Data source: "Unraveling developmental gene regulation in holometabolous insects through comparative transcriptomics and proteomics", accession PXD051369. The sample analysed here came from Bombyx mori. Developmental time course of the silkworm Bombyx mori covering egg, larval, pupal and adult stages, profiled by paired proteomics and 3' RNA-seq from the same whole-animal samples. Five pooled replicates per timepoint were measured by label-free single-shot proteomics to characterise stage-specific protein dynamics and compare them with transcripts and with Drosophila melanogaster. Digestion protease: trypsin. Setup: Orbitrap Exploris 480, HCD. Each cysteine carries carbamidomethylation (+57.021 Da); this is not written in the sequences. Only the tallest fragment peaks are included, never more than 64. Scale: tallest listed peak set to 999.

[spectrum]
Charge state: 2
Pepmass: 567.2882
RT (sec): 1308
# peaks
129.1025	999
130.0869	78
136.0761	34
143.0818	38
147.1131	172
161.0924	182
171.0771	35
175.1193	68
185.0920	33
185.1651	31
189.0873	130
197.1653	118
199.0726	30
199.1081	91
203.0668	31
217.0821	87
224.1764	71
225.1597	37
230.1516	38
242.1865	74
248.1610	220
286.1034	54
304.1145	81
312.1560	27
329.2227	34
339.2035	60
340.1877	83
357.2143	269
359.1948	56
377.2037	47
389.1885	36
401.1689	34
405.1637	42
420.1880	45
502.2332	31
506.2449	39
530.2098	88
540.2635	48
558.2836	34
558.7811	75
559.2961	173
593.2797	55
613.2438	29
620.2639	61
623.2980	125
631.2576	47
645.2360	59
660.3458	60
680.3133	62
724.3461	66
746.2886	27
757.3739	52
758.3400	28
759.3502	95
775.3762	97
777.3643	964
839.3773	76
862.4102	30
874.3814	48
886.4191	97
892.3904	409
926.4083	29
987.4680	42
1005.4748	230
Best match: KLDPSSEETK
Estimated probability: 99%
PTMs: none; Elemental formula: C47H80N12O20; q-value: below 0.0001; Order not shown by the fragments: none
Fragment assignments:
ion	m/z
y1	147.1131
y2	248.1610
y3	377.2037
y4	506.2449
y5	593.2797
y6	680.3133
y7	777.3643
y7(2+)	389.1885
y8	892.3904
y9	1005.4748
b2	242.1865
b3	357.2143
b7	757.3739
b8	886.4191
b9	987.4680
y1-H2O	129.1025
y1-NH3	130.0869
y2-H2O	230.1516
y3-H2O	359.1948
y7-H2O	759.3502
y8-H2O	874.3814
b2-H2O	224.1764
b2-NH3	225.1597
b3-H2O	339.2035
b3-NH3	340.1877
a3	329.2227
parent-H2O(2+)	558.2836
parent-NH3(2+)	558.7811
PS internal	185.0920
SE-CO internal	189.0873
SE-H2O internal	199.0726
SE internal	217.0821
SSE-H2O internal	286.1034
SSE internal	304.1145
PSSE internal	401.1689
PSSEE internal	530.2098
PSSEET internal	631.2576